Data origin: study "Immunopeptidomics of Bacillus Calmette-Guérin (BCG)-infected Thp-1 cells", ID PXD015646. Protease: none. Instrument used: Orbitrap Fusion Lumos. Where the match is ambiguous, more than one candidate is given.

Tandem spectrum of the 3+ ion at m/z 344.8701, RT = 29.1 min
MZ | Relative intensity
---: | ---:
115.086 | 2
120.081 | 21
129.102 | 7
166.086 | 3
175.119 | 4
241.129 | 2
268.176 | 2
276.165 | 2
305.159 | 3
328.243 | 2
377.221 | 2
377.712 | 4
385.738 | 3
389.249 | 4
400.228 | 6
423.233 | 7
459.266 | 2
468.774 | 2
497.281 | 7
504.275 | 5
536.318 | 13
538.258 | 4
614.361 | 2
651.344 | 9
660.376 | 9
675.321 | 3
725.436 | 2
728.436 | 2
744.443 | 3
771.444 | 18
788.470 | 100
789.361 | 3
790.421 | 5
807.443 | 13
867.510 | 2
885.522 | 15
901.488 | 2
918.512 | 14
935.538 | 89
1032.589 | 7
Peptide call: PKRDLTRF - confident
Theoretical neutral mass: 1031.5876 Da
Error: +0.8 ppm
Explained intensity: 49%
Cleavages seen: 6 of 7
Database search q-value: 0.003
Measured neutral mass: 1031.588 Da
Residues whose order the peaks leave open: T6-R7
Peak labels:
120.081	imm F
166.086	y1
305.159	y2-NH3
400.228	KRD internal
423.233	y3
459.266	y7-H2O(2+)
497.281	b4
536.318	y4
651.344	y5
790.421	y6-NH3
807.443	y6
867.510	b7
918.512	y7-NH3
935.538	y7
1032.589	prec